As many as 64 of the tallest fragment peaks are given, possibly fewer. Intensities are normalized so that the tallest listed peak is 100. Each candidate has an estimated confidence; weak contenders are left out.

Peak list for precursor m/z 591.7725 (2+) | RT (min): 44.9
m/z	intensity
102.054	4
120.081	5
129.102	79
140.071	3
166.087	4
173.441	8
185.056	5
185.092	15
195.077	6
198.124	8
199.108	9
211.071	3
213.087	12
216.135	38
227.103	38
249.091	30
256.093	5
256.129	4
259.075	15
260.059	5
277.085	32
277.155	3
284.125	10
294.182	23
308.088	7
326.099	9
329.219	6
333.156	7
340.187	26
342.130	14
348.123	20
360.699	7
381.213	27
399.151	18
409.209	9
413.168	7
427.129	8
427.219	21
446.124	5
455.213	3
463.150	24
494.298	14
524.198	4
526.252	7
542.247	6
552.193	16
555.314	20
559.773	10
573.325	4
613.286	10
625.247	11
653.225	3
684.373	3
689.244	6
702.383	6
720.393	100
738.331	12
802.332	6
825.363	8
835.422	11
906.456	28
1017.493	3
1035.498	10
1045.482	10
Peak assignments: y1+ +F at 166.09, y2+ +K at 294.18, y3+ +S at 381.21, y4+ +L at 494.30, y6+ +PE at 720.39, y6++ at 360.70, y7+ +D at 835.42, y8+ +A at 906.46, y9+ +E at 1035.50, b2+ +M(ox)E at 277.09, b3+ +A at 348.12, b4+ +D at 463.15, b6+ +PE at 689.24, b7+ +L at 802.33, y2-NH3+ at 277.16, y6-H2O+ at 702.38, y7-H2O++ at 409.21, y9-H2O+ at 1017.49, b2-CH4SO+ at 213.09, b2-H2O+ at 259.08, b3-CH4SO+ at 284.13, b4-CH4SO+ at 399.15, b6-CH4SO+ at 625.25, b7-CH4SO+ at 738.33, b8-CH4SO+ at 825.36, a2+ at 249.09, p-CH4SO++ at 559.77, internal-SK-H2O at 198.12, internal-PE-CO at 199.11, internal-SK at 216.14, internal-PE at 227.10, internal-LSK at 329.22, internal-PEL at 340.19, internal-DPE at 342.13, internal-EADP at 413.17, internal-PELS at 427.22, internal-DPEL at 455.21, internal-PELSK at 555.31, immonium E at 102.05, immonium F at 120.08
Assignment: M(ox)EADPELSKF
Conf.: 0.99
Elemental formula: C51H79N11O19S; Intensity explained: 74%; Bond coverage: 8 of 9; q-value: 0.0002; Organism: Homo sapiens; Measured neutral mass: 1181.530 Da

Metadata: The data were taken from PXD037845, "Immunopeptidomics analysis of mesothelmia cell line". The specimen is from Homo sapiens. Digestion: none; peptides measured without protease treatment. MS/MS acquired on Orbitrap Fusion.